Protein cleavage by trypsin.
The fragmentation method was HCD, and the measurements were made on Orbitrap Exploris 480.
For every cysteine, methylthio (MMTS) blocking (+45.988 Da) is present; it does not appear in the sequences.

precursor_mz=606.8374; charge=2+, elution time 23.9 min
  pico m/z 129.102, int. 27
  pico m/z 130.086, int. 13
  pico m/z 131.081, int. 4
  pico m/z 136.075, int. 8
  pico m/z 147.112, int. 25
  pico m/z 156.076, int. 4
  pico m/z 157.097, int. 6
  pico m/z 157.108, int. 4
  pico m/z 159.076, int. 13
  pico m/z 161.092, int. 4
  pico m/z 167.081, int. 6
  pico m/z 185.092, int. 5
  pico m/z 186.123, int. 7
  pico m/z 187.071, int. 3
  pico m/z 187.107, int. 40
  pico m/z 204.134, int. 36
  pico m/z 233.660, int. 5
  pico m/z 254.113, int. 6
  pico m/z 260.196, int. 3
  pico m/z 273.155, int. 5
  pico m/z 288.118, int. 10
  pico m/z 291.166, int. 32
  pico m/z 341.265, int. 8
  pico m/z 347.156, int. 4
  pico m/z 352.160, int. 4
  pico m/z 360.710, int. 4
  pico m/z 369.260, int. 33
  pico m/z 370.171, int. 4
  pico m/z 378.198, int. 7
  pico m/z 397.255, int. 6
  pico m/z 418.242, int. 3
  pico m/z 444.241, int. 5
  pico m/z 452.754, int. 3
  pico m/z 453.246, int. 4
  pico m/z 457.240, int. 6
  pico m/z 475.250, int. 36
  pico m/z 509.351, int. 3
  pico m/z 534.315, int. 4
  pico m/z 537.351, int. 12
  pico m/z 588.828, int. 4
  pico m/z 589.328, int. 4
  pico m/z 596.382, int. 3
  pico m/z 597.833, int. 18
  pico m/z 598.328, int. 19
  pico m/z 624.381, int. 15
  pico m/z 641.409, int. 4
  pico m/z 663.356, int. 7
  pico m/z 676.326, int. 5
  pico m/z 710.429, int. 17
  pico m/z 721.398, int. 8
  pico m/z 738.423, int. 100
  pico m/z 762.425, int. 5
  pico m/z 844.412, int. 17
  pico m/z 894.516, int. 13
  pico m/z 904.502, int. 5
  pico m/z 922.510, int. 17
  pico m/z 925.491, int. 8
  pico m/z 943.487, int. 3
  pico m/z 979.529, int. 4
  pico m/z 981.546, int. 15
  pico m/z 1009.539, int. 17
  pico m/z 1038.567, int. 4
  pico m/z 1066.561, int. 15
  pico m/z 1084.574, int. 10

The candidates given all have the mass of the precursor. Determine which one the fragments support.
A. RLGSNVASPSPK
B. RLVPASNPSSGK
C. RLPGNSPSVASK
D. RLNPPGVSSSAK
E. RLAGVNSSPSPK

B

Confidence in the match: 99%
Peak labels: 147.112 y1 +K; 204.134 y2 +G; 291.166 y3 +S; 378.198 y4 +S; 475.250 y5 +P; 676.326 y7 +SN; 844.412 y9 +PA; 943.487 y10 +V; 369.260 b3 +RLV; 537.351 b5 +PA; 624.381 b6 +S; 738.423 b7 +N; 418.242 b8^2 +P; 922.510 b9 +S; 1009.539 b10 +S; 1066.561 b11 +G; 129.102 y1-18; 130.086 y1-17; 186.123 y2-18; 187.107 y2-17; 273.155 y3-18; 457.240 y5-18; 721.398 b7-17; 360.710 b7-18^2; 904.502 b9-18; 452.754 b9-18^2; 453.246 b9-17^2; 341.265 a3; 509.351 a5; 596.382 a6; 710.429 a7; 894.516 a9; 981.546 a10; 1038.567 a11; 597.833 precursor-18^2; 598.328 precursor-17^2; 131.081 int. AS-28; 157.097 int. PS-28; 159.076 int. AS; 167.081 int. PS-18; 185.092 int. PS; 370.171 int. PASN